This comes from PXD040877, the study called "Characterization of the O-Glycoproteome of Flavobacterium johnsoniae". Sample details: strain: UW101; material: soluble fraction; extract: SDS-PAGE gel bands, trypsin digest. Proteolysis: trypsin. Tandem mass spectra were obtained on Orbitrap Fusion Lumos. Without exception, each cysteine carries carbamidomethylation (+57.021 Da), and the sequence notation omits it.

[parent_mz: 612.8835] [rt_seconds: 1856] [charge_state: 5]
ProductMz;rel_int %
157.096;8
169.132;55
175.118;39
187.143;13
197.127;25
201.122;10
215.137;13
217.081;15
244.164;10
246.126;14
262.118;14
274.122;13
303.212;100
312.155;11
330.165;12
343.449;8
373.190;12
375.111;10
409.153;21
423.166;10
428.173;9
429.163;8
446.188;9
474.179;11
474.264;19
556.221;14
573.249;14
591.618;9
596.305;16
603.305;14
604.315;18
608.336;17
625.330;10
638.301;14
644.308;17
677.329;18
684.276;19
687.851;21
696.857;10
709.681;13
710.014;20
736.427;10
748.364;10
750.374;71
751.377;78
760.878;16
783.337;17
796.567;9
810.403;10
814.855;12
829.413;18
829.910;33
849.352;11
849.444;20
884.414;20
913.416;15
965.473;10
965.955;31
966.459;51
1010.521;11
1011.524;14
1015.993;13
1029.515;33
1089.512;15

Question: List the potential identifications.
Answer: FNM[+15.9949]FQYSPVSADHEFSAHFIDRDKR
How sure: 0.99

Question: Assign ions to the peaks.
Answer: 175.118 (y1), 303.212 (y2), 760.878 (y12^2+), 829.413 (y13^2+), 591.618 (y14^3+), 965.955 (y16^2+), 644.308 (y16^3+), 677.329 (y17^3+), 709.681 (y18^3+), 262.118 (b2), 409.153 (b3), 556.221 (b4), 684.276 (b5), 687.851 (y11-NH3^2+), 783.337 (b6-CH4SO), 423.166 (internal M[+15.9949]FQ), 710.014 (y18^3+ isotope), 829.910 (y13^2+ isotope), 966.459 (y16^2+ isotope)
Further peaks fit a co-eluting peptide: GSDDVFEGEIR/2 at m/z 612.28, with 375.111 (b4), 474.179 (b5), 474.264 (y4), 603.305 (y5), 750.374 (y6), 849.444 (y7)